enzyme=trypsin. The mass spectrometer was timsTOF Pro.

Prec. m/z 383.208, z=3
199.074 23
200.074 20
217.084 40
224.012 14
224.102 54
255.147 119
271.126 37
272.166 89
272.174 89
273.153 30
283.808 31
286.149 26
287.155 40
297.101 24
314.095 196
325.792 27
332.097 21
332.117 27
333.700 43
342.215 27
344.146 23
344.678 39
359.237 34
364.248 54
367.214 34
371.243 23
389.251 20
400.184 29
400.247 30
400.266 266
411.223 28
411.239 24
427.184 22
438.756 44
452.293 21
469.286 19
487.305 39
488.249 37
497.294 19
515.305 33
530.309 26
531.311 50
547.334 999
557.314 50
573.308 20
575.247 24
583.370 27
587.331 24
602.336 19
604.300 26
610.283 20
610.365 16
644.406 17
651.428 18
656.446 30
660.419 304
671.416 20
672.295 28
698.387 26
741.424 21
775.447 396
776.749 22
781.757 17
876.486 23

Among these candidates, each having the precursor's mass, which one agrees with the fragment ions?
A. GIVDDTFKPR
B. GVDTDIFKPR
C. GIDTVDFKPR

B, GVDTDIFKPR. b and y ions matched: 3 for A, 7 for B and 3 for C.

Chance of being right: 0.99
Peak annotations: [(547.334, "y4"), (775.447, "y6"), (660.419, "y5"), (400.266, "y3"), (255.147, "y2-NH3"), (272.174, "y2"), (438.756, "y7++"), (217.084, "int(DT)"), (530.309, "y4-NH3"), (876.486, "y7")]